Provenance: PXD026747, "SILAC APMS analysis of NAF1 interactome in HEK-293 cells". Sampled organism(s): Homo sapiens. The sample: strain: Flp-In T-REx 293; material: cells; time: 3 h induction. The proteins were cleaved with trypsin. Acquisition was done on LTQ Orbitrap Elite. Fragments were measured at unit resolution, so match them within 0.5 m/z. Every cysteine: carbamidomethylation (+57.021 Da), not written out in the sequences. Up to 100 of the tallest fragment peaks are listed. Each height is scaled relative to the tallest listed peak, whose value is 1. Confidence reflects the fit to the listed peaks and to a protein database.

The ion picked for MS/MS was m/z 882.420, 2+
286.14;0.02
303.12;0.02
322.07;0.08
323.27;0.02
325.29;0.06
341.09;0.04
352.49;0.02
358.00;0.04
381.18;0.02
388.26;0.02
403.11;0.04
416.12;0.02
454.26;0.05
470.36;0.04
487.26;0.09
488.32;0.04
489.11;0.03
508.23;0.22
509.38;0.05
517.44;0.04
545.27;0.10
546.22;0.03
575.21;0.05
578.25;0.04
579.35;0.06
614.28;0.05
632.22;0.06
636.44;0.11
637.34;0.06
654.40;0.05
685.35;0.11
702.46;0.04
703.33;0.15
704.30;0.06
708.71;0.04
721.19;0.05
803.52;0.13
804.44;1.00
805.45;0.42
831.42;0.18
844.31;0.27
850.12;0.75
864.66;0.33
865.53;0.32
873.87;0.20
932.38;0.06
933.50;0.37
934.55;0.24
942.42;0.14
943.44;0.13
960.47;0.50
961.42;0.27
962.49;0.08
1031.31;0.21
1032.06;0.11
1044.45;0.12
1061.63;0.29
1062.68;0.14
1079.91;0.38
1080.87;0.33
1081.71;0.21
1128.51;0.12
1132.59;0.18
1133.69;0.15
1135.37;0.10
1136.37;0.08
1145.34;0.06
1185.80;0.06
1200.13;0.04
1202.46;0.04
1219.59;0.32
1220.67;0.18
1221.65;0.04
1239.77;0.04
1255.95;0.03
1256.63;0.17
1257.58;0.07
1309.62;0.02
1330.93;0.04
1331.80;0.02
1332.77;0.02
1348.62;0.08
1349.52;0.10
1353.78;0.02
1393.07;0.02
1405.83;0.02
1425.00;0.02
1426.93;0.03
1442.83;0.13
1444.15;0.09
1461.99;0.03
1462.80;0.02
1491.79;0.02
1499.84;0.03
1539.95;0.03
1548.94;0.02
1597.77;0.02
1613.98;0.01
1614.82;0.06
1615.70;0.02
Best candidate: AACLESAQEPAGAWGNK[Label:2H(4)]
Confidence: confident, 99%
Chemical formula: C74H110[2H]4N22O26S | Calculated monoisotopic mass: 1762.8246 Da | Matched intensity: 51% | Cleavages seen: 10 of 16 | Protein match: Vigilin (HDLBP, Q00341) | Observed mass: 1762.825 Da | Order not shown by the fragments: A1-C3, P10-A11, W14-K17
Peak assignments: y8+ (804.44); b9+ (960.47); y8+ M+1 (805.45); y9+ (933.50); y12+ (1219.59); y10+ (1061.63); b9+ M+1 (961.42); y9+ M+1 (934.55); y4+ (508.23); y12+ M+1 (1220.67); b8+ (831.42); y11+ (1132.59); b13+ (1256.63); b7+ (703.33); y11+ M+1 (1133.69); y10+ M+1 (1062.68); b9-H2O+ (942.42); y10-NH3+ (1044.45); b11+ (1128.51); b7-H2O+ (685.35); y6+ (636.44); b5+ (545.27); y13+ (1348.62); b13+ M+1 (1257.58); b7+ M+1 (704.30); b6+ (632.22); y5+ (579.35); y4+ M+1 (509.38); b6-H2O+ (614.28); b5+ M+1 (546.22); b4+ (416.12); b3+ (303.12); a4+ (388.26)